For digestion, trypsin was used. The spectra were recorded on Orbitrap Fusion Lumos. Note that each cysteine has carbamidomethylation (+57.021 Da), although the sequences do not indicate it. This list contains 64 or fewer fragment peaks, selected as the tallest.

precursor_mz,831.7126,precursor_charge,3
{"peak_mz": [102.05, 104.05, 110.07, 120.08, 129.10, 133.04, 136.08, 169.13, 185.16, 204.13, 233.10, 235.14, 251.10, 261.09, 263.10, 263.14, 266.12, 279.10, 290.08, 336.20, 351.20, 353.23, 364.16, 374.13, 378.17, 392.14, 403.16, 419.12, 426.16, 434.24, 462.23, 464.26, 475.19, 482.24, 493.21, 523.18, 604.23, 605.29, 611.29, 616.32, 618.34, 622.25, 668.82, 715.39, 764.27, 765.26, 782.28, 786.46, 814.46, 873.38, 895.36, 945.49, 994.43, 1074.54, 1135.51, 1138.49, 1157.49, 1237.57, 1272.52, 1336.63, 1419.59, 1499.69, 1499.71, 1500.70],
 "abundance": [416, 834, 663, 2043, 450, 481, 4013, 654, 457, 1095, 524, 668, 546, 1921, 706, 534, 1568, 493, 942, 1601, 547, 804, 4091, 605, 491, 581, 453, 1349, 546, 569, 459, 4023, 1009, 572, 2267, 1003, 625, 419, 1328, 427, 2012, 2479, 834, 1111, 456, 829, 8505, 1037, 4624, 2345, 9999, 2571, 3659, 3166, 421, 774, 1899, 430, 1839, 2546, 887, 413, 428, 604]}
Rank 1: VVHQPGPVMEFDYVICEECGK
Chance of being right: 0.99
Alternatives: n/a
Molecular formula: C109H165N27O34S3 | Calculated monoisotopic mass: 2492.1174 Da | Precursor mass error: -0.6 ppm | Explained intensity: 92% | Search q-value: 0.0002 | Precursor neutral mass: 2492.116 Da
Peak labels:
mz,ion
204.13,y2
364.16,y3
493.21,y4
622.25,y5
782.28,y6
895.36,y7
994.43,y8
1157.49,y9
1272.52,y10
1419.59,y11
336.20,b3
464.26,b4
618.34,b6
715.39,b7
814.46,b8
945.49,b9
1074.54,b10
1336.63,b12
668.82,b12^2
1499.71,b13
129.10,y1-H2O
475.19,y4-H2O
604.23,y5-H2O
764.27,y6-H2O
765.26,y6-NH3
786.46,a8
233.10,ME-CO internal
235.14,YV-CO internal
251.10,DY-CO internal
261.09,ME internal
263.10,FD internal
263.14,YV internal
266.12,HQ internal
279.10,DY internal
290.08,CE internal
351.20,PGPV internal
374.13,EFD-H2O internal
378.17,DYV internal
392.14,EFD internal
403.16,ICE internal
419.12,CEE internal
426.16,FDY internal
482.24,PGPVM internal
523.18,MEFD internal
611.29,PGPVME internal
102.05,Imm-E
104.05,Imm-M
110.07,Imm-H
120.08,Imm-F
133.04,Imm-C(cam)
136.08,Imm-Y
1500.70,b13 M+1